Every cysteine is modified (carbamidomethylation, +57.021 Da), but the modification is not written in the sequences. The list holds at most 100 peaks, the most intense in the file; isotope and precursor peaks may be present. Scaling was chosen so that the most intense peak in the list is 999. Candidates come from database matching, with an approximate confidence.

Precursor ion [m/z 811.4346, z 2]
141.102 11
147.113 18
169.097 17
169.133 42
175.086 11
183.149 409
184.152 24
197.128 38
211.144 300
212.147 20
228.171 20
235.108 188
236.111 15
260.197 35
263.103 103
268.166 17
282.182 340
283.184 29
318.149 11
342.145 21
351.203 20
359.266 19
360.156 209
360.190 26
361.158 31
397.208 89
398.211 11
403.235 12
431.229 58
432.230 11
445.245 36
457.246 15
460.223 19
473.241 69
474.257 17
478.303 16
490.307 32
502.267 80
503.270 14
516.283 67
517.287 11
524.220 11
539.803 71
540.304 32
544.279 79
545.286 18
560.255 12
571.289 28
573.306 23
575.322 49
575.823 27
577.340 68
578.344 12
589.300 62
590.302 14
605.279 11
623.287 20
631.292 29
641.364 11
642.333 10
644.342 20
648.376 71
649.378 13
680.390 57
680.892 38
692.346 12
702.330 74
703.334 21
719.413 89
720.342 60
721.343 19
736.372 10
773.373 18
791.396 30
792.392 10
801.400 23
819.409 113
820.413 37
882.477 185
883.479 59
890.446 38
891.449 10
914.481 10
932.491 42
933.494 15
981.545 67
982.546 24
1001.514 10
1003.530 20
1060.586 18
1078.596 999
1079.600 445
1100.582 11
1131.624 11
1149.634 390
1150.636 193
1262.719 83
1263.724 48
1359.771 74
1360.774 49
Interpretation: DFPIAPVYAASMVLK (confidence 0.99)
PTMs: none
Theoretical neutral mass: 1620.8586 Da
Intensity explained: 86%
Species: Homo sapiens
Termini: one end was not made by the enzyme
Order not shown by the fragments: D1-F2
Matched peaks: 141.102 = int(AP-CO) | 147.113 = y_1 | 169.097 = int(AP) | 169.133 = int(PV-CO) | 183.149 = int(PI-CO) | 184.152 = int(PI-CO)+i | 197.128 = int(PV) | 211.144 = int(PI) | 212.147 = int(PI)+i | 235.108 = a_2 | 236.111 = a_2+i | 260.197 = y_2 | 263.103 = b_2 | 268.166 = int(APV) | 282.182 = int(PIA) | 283.184 = int(PIA)+i | 318.149 = int(SMV) | 342.145 = b_3-H2O | 351.203 = y_7-H2O^2 | 359.266 = y_3 | 360.156 = b_3 | 360.190 = int(PVY) | 361.158 = b_3+i | 431.229 = int(APVY) | 432.230 = int(APVY)+i | 445.245 = a_4 | 473.241 = b_4 | 478.303 = int(PIAPV) | 490.307 = y_4 | 502.267 = int(PVYAA) | 503.270 = int(PVYAA)+i | 516.283 = a_5 | 517.287 = a_5+i | 539.803 = y_10^2 | 540.304 = y_10^2+i | 544.279 = b_5 | 545.286 = b_5+i | 575.322 = y_11^2 | 575.823 = y_11^2+i | 577.340 = y_5 | 578.344 = y_5+i | 589.300 = int(PVYAAS) | 590.302 = int(PVYAAS)+i | 641.364 = int(PIAPVY) | 648.376 = y_6 | 649.378 = y_6+i | 680.390 = y_13^2 | 680.892 = y_13^2+i | 719.413 = y_7 | 882.477 = y_8 | 883.479 = y_8+i | 981.545 = y_9 | 982.546 = y_9+i | 1060.586 = y_10-H2O | 1078.596 = y_10 | 1079.600 = y_10+i | 1131.624 = y_11-H2O | 1149.634 = y_11 | 1150.636 = y_11+i | 1262.719 = y_12 | 1263.724 = y_12+i | 1359.771 = y_13 | 1360.774 = y_13+i

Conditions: The sample comes from Homo sapiens. Sample conditions: material: retinal pigment epithelium, organelle-enriched fraction; clinical group: no AMD (Minnesota Grading System stage 1). Cleaved with trypsin. Acquisition instrument: Orbitrap Fusion Lumos.